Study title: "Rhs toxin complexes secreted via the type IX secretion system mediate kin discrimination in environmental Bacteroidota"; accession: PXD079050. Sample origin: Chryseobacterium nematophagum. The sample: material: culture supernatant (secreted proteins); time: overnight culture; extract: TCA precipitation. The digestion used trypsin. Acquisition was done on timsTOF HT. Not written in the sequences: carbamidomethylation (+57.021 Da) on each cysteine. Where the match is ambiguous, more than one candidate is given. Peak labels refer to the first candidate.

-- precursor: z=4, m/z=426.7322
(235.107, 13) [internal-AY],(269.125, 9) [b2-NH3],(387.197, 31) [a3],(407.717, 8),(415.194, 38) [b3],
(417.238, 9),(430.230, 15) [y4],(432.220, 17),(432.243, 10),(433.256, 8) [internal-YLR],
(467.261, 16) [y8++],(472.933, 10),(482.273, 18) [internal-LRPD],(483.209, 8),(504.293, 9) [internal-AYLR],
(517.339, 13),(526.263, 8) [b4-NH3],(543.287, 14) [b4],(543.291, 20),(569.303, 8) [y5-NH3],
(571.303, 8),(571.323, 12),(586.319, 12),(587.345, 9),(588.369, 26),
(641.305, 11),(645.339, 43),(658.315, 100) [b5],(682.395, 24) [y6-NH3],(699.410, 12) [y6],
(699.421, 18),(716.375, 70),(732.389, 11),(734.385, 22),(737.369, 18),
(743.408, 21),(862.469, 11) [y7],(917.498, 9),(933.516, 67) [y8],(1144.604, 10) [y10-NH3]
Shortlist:
* REEKDIAYLRPDAK, 99%
Modified residues: none
Calculated monoisotopic mass: 1702.9002 Da
Matched intensity: 52%
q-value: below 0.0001
Observed mass: 1702.900 Da
Order not shown by the fragments: R1-E3, L9-R10, P11-K14